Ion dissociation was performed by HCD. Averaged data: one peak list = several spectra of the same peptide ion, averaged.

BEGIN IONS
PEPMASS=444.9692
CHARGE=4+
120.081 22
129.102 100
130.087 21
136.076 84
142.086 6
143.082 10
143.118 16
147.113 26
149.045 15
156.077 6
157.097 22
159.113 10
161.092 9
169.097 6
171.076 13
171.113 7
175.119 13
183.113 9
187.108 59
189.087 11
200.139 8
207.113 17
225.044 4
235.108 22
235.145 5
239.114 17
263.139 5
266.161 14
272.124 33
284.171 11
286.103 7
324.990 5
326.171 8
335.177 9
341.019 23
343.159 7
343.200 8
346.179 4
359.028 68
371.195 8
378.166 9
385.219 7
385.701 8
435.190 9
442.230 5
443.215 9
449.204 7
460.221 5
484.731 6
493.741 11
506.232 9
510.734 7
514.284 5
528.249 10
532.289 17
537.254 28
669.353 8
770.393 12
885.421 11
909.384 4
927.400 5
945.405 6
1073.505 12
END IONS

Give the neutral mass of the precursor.
1775.848 Da, found by subtracting 1.00728 from the m/z and multiplying the difference by 4.

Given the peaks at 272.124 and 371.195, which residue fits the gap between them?
The difference is 99.071, which corresponds to valine (V), residue mass 99.068.

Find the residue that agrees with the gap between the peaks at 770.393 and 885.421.
The peaks are 115.028 apart, matching aspartate (D) with residue mass 115.027.

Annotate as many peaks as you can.
ion	m/z
y(1)	147.113
y(2)	284.171
y(3)	385.219
y(4)	532.289
y(5)	669.353
y(5)++	335.177
y(6)	770.393
y(6)++	385.701
y(7)	885.421
y(7)++	443.215
y(8)++	493.741
y(9)	1073.505
y(9)++	537.254
b(2)	157.097
b(3)	272.124
b(4)	371.195
y(1)-NH3	130.087
y(2)-H2O	266.161
y(4)-H2O	514.284
y(5)-H2O++	326.171
y(8)-H2O++	484.731
y(9)-H2O++	528.249
a(2)	129.102
a(4)	343.200
int(AV-CO)	143.118
int(VS-CO)	159.113
int(ST-CO)	161.092
int(VS-H2O)	169.097
int(ST-H2O)	171.076
int(AV)	171.113
int(VS)	187.108
int(ST)	189.087
int(YA-CO)	207.113
int(YA)	235.108
int(VY-CO)	235.145
int(TH)	239.114
int(VY)	263.139
int(DVY)	378.166
int(DVYA)	449.204
Imm-F	120.081
Imm-Y	136.076

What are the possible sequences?
GVDVYAVSTDTHFTHK (confidence 99%)

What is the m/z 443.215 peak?
Peak m/z 443.215 -> y(7)++: the last 7 residues (DTHFTHK), charge 2+.

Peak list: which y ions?
y1, y2, y3, y4, y5, y6, y7, y8 and y9.

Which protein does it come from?
Alkyl hydroperoxide reductase C (ahpC, P0AE08), residues 65 to 80.

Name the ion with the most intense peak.
m/z 129.102 is assigned as a(2), that is, the first 2 residues (GV), charge 1+, minus CO.